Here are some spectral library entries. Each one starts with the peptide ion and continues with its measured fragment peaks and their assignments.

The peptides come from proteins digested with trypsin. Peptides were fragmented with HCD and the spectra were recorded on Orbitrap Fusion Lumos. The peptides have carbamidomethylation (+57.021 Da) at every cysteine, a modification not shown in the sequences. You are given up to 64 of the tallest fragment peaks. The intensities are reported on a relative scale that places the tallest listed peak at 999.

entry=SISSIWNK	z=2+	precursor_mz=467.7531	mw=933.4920
m/z	rel_int	Ion
86.0969	999	Imm-L/I
136.0763	604
173.1292	600	a2
120.0813	558
129.1028	446	y1-H2O
84.0812	222	Imm-K-NH3
235.1451	220
201.1241	219	b2
143.1185	184
147.1134	160	y1
104.0533	146
734.3853	143	y6
84.0449	130
175.1196	122
203.1219	116
524.2846	105
130.0868	101	y1-NH3
110.0718	94
102.0555	93
169.1342	84
588.8063	83
638.3414	79
215.1399	77
197.1292	74
159.0923	74	Imm-W
157.1342	69
204.1351	68
185.1656	66
217.1376	61
187.1449	59
226.1560	59
261.1573	59	y2
199.1812	58
447.2374	54	y3
322.1888	54
229.1192	52
566.8239	52
692.3022	51
575.3098	51
758.4427	47
158.1004	44
452.2527	42
87.0557	41	Imm-N
101.0714	40
223.1087	40
186.1244	40
171.1135	39
88.0398	38
270.1459	34	b3-H2O
155.0821	34
191.1187	34
351.2043	33
565.3360	33
249.1609	32
187.1085	32
183.1136	31	b2-H2O
233.1657	31
361.1849	30
235.1087	30
508.2892	30
129.0664	29
159.0771	29
604.3417	29
185.1292	29
How sure: 90%